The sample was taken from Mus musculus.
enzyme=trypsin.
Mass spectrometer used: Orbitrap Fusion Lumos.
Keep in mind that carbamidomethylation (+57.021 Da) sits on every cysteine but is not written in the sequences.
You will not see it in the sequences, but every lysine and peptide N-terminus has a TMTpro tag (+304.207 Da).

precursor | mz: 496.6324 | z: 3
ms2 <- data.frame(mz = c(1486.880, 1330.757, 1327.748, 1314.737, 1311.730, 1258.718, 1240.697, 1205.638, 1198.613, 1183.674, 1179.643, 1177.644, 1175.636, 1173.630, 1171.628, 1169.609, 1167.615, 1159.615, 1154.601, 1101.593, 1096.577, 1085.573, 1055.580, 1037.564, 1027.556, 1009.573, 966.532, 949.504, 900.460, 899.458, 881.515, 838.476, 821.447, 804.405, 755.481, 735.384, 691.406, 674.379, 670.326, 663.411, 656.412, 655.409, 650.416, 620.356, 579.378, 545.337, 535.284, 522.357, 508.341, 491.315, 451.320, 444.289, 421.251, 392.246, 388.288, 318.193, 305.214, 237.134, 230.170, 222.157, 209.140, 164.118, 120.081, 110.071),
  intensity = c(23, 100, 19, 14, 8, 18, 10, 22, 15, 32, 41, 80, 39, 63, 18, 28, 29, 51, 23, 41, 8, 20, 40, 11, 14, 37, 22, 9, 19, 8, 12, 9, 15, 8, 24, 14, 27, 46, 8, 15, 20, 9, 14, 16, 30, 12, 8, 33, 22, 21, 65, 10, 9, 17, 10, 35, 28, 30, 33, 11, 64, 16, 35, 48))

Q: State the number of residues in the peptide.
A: 8 amino acid residues.

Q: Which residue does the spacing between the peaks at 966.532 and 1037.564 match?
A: The spacing comes out at 71.032. That corresponds to alanine (A), residue mass 71.037.

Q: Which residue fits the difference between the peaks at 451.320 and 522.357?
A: Gap 71.037: alanine (A), residue mass 71.037.

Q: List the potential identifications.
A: RTEFAGAK
Confidence: 99%

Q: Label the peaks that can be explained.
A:
ion	m/z
y(1)	451.320
y(2)	522.357
y(3)	579.378
y(4)	650.416
b(3)	691.406
b(4)	838.476
b(6)	966.532
b(7)	1037.564
b(2)-NH3	545.337
b(3)-NH3	674.379
b(4)-NH3	821.447
b(6)-NH3	949.504
a(3)	663.411
a(7)	1009.573
immonium F	120.081
intact tag	305.214

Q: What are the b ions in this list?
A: b3, b4, b6 and b7.

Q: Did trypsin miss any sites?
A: Cleavage did not occur after R1; the total is 1.

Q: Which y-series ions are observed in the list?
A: y1, y2, y3 and y4.

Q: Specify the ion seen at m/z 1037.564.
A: The peak at m/z 1037.564 belongs to b(7), i.e. the first 7 residues (RTEFAGA), charge 1+.